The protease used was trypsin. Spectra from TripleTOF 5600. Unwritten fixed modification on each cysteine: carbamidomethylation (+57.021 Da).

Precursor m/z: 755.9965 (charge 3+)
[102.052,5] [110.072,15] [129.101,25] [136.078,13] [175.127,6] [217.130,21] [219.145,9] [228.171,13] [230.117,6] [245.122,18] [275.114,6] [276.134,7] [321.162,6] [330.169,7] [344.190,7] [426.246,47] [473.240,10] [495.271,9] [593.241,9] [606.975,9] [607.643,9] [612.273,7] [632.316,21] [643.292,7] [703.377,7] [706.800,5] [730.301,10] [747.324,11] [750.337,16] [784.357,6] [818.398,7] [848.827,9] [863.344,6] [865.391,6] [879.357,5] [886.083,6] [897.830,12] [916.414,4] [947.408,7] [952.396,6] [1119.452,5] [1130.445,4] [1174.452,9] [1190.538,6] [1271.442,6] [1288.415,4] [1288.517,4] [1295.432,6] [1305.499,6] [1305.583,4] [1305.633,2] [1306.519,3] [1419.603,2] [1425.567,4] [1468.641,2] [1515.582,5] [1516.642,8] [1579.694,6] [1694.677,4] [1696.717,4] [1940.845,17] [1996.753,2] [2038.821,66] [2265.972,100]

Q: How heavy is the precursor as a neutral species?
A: 2264.968 Da, which is the difference m/z − 1.00728 multiplied by 3.

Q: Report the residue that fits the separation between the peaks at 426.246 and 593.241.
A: The gap is 166.995, which matches serine (S) with phosphorylation, residue mass 166.998.

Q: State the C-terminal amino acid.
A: Arginine (R)

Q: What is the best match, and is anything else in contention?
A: VKPFVEYDNEEDAHS(+79.97)PPGR (99%)

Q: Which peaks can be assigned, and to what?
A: 426.246 -> y_4, 593.241 -> y_5, 730.301 -> y_6, 1174.452 -> y_10, 2038.821 -> y_17, 228.171 -> b_2, 495.271 -> y_5-H3PO4, 818.398 -> y_8-H3PO4, 1696.717 -> y_15-H3PO4, 1940.845 -> y_17-H3PO4, 2265.972 -> precursor, 473.240 -> int. PFVE, 110.072 -> imm(H), 136.078 -> imm(Y)

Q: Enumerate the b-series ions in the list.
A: b2.

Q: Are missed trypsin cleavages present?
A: Missed cleavages: none.

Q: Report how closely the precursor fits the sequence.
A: -2.8 ppm, based on a calculated m/z of 755.9986.

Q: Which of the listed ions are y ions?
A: y4, y5, y6, y10 and y17.